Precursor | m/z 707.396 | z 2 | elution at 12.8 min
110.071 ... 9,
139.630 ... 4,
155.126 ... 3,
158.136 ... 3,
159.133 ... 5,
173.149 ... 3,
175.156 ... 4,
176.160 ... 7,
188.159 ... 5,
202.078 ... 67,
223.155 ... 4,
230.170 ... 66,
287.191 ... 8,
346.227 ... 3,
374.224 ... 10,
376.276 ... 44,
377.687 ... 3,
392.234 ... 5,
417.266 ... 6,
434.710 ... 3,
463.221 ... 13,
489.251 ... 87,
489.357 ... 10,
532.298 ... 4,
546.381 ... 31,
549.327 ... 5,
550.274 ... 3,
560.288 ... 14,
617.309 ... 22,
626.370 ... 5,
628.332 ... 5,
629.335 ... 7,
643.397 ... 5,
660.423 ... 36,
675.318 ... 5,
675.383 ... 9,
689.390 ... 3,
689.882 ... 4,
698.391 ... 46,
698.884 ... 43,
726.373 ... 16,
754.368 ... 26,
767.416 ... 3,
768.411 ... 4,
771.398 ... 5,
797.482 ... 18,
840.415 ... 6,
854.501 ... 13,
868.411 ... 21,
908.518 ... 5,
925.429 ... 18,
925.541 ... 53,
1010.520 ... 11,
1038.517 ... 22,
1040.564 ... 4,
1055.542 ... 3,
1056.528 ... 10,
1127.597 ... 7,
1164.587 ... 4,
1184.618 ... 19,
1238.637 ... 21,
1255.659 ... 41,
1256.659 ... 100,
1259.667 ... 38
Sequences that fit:
  [+229.1629]-GSDAGHNGLK[+229.1629] - 0.99
PTMs: a TMT 6/10/11-plex tag on the N-terminus and a TMT 6/10/11-plex tag on K10
Formula: C54[13C]8H102N16[15N]2O19
Calculated monoisotopic mass: 1412.7778 Da
Cleavages seen: 9 of 9
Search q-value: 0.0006
Observed mass: 1412.777 Da
Residues the ladder does not order: none
Peak annotations:
110.071 ... 9 [H immonium],
139.630 ... 4 [n/a],
155.126 ... 3 [n/a],
158.136 ... 3 [n/a],
159.133 ... 5 [n/a],
173.149 ... 3 [n/a],
175.156 ... 4 [n/a],
176.160 ... 7 [n/a],
188.159 ... 5 [n/a],
202.078 ... 67 [n/a],
223.155 ... 4 [n/a],
230.170 ... 66 [intact tag],
287.191 ... 8 [b1],
346.227 ... 3 [a2],
374.224 ... 10 [b2],
376.276 ... 44 [y1],
377.687 ... 3 [b6²⁺],
392.234 ... 5 [n/a],
417.266 ... 6 [n/a],
434.710 ... 3 [b7²⁺],
463.221 ... 13 [b8²⁺],
489.251 ... 87 [b3],
489.357 ... 10 [y2],
532.298 ... 4 [n/a],
546.381 ... 31 [y3],
549.327 ... 5 [n/a],
550.274 ... 3 [n/a],
560.288 ... 14 [b4],
617.309 ... 22 [b5],
626.370 ... 5 [n/a],
628.332 ... 5 [n/a],
629.335 ... 7 [n/a],
643.397 ... 5 [y4-NH3],
660.423 ... 36 [y4],
675.318 ... 5 [n/a],
675.383 ... 9 [n/a],
689.390 ... 3 [n/a],
689.882 ... 4 [n/a],
698.391 ... 46 [precursor-H2O²⁺],
698.884 ... 43 [precursor-NH3²⁺],
726.373 ... 16 [a6],
754.368 ... 26 [b6],
767.416 ... 3 [n/a],
768.411 ... 4 [n/a],
771.398 ... 5 [n/a],
797.482 ... 18 [y5],
840.415 ... 6 [a7],
854.501 ... 13 [y6],
868.411 ... 21 [b7],
908.518 ... 5 [y7-NH3],
925.429 ... 18 [b8],
925.541 ... 53 [y7],
1010.520 ... 11 [a9],
1038.517 ... 22 [b9],
1040.564 ... 4 [y8],
1055.542 ... 3 [n/a],
1056.528 ... 10 [n/a],
1127.597 ... 7 [y9],
1164.587 ... 4 [n/a],
1184.618 ... 19 [n/a],
1238.637 ... 21 [n/a],
1255.659 ... 41 [n/a],
1256.659 ... 100 [n/a],
1259.667 ... 38 [n/a]

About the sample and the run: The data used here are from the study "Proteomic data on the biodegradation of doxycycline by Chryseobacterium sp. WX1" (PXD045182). This sample is of Chryseobacterium sp. P567 origin. The sample: strain: WX1; material: cells; time: 24 h; medium: doxycycline degradation medium. The proteins had been digested by trypsin. Fragment spectra were generated by HCD and measured on Orbitrap Exploris 480.